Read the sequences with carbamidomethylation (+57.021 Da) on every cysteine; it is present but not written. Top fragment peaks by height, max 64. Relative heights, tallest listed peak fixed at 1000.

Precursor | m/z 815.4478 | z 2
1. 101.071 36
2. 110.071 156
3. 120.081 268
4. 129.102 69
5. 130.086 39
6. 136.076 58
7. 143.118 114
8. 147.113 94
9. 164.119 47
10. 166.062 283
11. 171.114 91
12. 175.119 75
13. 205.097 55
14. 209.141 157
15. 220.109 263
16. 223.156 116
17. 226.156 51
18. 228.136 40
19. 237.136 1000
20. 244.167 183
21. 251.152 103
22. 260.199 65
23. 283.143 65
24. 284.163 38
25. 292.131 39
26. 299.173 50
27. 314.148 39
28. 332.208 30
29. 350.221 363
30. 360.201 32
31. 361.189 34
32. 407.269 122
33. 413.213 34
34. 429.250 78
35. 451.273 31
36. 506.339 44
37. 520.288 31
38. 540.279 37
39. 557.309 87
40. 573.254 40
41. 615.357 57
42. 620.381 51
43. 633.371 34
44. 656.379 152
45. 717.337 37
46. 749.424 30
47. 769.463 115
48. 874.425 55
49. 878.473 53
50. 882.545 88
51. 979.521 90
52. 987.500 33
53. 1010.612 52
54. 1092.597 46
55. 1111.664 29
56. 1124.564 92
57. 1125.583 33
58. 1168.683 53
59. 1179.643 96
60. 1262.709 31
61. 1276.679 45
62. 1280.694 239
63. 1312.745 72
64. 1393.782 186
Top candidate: VHITSITEENVFIK, 0.99
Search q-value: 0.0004 | Protein match: Complement C5 (C5, A0A6J2EZS2) | Location: 1563-1576 | Protein's organism: Zalophus californianus
Identified fragments:
| m/z | ion |
|---|---|
| 237.14 | b2 |
| 350.22 | b3 |
| 120.08 | F immonium |
| 1280.69 | y11 |
| 1393.78 | y12 |
| 209.14 | a2 |
| 110.07 | H immonium |
| 407.27 | y3 |
| 223.16 | internal-HI-CO |
| 251.15 | internal-HI |
| 1179.64 | y10 |
| 147.11 | y1 |
| 1124.56 | b10 |
| 979.52 | y8 |
| 129.10 | y1-H2O |
| 260.20 | y2 |
| 878.47 | y7 |
| 620.38 | y5 |
| 1092.60 | y9 |
| 506.34 | y4 |
| 130.09 | y1-NH3 |
| 361.19 | internal-NVF |
| 633.37 | b6-H2O |
| 451.27 | b4 |
| 520.29 | b5-H2O |
| 749.42 | y6 |
| 332.21 | b3-H2O |

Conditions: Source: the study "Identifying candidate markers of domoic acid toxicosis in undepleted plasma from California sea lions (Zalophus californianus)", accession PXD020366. Species sampled: Zalophus californianus. Sample details: material: plasma, undepleted. Proteolysis was carried out with trypsin. Instrument of acquisition: Orbitrap Fusion Lumos.